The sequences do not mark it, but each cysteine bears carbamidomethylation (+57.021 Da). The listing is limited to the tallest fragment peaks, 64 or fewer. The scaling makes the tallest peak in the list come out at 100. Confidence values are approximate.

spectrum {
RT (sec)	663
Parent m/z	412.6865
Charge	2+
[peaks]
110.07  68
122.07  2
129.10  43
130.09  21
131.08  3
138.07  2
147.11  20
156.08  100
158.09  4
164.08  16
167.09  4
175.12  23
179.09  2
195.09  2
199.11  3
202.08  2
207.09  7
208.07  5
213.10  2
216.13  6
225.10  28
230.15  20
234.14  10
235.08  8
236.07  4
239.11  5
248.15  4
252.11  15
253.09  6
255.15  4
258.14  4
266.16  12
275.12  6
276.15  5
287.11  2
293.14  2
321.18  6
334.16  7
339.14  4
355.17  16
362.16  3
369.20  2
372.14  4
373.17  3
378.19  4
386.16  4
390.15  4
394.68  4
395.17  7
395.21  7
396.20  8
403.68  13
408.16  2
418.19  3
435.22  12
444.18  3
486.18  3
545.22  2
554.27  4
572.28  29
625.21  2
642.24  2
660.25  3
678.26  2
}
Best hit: N[Deamidated]HHNSSK
Confidence in the match: high, 99%
Alternatives: none found
Elemental formula: C32H49N13O13 | Monoisotopic mass: 823.3573 Da | Precursor mass error: +1.4 ppm | Bond coverage: 6 of 6 | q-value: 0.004 | Protein: Filaggrin (FLG, P20930) | Location: 176-182 | Observed mass: 823.358 Da | Residues the ladder does not order: none
Fragment annotation: 147.11 -> y1+ | 234.14 -> y2+ | 321.18 -> y3+ | 435.22 -> y4+ | 572.28 -> y5+ | 355.17 -> y6++ | 253.09 -> b2+ | 390.15 -> b3+ | 678.26 -> b6+ | 129.10 -> y1-H2O+ | 130.09 -> y1-NH3+ | 216.13 -> y2-H2O+ | 418.19 -> y4-NH3+ | 554.27 -> y5-H2O+ | 235.08 -> b2-H2O+ | 236.07 -> b2-NH3+ | 372.14 -> b3-H2O+ | 486.18 -> b4-H2O+ | 287.11 -> b5-H2O++ | 660.25 -> b6-H2O+ | 225.10 -> a2+ | 362.16 -> a3+ | 403.68 -> precursor-H2O++ | 202.08 -> internal NS | 252.11 -> internal HN | 275.12 -> internal HH | 339.14 -> internal HNS | 110.07 -> imm(H)

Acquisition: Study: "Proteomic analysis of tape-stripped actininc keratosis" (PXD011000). Sample from Homo sapiens. Sample conditions: material: skin stratum corneum (tape strip); clinical group: actinic keratosis lesion. Proteins were subjected to digestion with trypsin. Instrument: Q Exactive; fragmentation: HCD.